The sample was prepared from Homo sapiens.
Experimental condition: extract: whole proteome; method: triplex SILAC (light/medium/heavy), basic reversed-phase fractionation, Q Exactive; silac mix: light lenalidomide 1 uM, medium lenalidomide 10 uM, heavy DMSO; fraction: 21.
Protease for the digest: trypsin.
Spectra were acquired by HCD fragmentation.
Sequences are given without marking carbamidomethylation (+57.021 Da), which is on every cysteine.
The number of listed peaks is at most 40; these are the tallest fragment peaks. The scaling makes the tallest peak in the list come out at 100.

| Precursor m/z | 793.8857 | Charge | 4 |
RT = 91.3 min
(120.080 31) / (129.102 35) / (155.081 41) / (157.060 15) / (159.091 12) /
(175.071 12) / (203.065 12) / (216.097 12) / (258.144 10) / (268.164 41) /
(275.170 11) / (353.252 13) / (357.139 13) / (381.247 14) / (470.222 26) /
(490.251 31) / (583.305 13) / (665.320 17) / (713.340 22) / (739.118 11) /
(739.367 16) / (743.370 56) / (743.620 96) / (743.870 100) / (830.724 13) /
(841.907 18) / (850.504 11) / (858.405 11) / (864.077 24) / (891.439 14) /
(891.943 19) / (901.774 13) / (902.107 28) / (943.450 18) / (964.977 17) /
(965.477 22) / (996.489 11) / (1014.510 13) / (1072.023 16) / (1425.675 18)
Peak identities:
275.170 y2
665.320 y5
490.251 y7++
1425.675 y11
713.340 y11++
841.907 y13++
891.439 y14++
964.977 y15++
1014.510 y16++
1072.023 y17++
864.077 y21+++
901.774 y22+++
743.370 y25++++
203.065 b2
357.139 b4
470.222 b5
583.305 b6
129.102 y1-H2O
258.144 y2-NH3
175.071 a2
268.164 PGL internal
381.247 PGLL internal
120.080 imm. F
159.091 imm. W
743.620 y25++++ isotope
743.870 y25++++ 2nd isotope
891.943 y14++ isotope
902.107 y22+++ isotope
965.477 y15++ isotope
Peptide: SDPGLLTNTMDVFVKEPSFDWKNFEQK
Conf.: almost certain, 99%
Other possibilities: nothing close
Modifications: none
Calculated mass: 3171.5223 Da
Precursor error: -2.7 ppm
Bonds covered: 13 of 26
Precursor neutral mass: 3171.514 Da
Order taken from the database: S1-D2, P3-G4, T7-M10, K15-E16, P17-D20, W21-K22, N23-E25, Q26-K27